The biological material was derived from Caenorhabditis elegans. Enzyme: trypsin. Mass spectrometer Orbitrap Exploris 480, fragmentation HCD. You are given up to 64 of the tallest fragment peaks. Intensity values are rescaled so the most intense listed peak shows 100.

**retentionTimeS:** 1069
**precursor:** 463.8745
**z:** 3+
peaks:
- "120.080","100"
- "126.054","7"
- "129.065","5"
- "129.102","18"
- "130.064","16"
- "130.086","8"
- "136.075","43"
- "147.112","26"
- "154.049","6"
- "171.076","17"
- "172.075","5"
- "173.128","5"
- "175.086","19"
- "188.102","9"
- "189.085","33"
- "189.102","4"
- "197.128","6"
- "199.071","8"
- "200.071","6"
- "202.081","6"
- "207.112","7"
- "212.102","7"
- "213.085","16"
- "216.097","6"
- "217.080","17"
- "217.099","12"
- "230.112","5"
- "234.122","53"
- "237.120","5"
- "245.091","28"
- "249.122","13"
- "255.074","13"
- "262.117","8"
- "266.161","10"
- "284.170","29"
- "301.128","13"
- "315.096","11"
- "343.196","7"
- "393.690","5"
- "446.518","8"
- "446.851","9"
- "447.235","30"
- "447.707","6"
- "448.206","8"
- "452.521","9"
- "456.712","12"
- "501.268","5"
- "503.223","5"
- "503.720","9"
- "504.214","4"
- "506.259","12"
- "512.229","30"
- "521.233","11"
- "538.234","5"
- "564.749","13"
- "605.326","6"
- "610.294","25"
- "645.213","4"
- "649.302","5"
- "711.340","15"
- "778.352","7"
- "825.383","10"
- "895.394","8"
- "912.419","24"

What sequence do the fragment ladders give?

The precursor ion at m/z 463.8745 carries charge 3+, so its neutral mass is 1388.602 Da.

y ions in order from the C-terminus, measured from water plus a proton (19.018):
y1 147.112: +128.094 = K
y2 284.170: +137.058 = H
y3 447.235: +163.065 = Y
y4 610.294: +163.059 = Y
y5 711.340: +101.046 = T
y6 825.383: +114.043 = N
y7 912.419: +87.036 = S
Spacing between the final y ion and MH+: 477.19 = an open gap

The steps fix [477.19]SNTYYHK, where a mass stands for residues that they leave open.

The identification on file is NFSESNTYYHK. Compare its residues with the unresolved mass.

NFSE accounts for the 477.19 gap (calc. 477.186).
Its calculated mass is 1388.600 Da, and the precursor gives 1388.602.

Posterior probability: 99%
Assigned peaks: {"immonium F": 120.08, "a2": 234.12, "immonium Y": 136.08, "internal SE-CO": 189.09, "y8-H2O++": 512.23, "y3": 447.24, "y2": 284.17, "b2-NH3": 245.09, "y1": 147.11, "y4": 610.29, "y7": 912.42, "y1-H2O": 129.10, "internal SE": 217.08, "y5": 711.34, "y9++": 564.75, "internal YH": 301.13, "y7++": 456.71, "y8++": 521.23, "y6": 825.38, "y2-H2O": 266.16, "internal NT-CO": 188.10, "y1-NH3": 130.09, "b2": 262.12, "internal SE-H2O": 199.07, "y7-NH3": 895.39, "y7-H2O++": 447.71, "internal NT": 216.10, "internal SN": 202.08}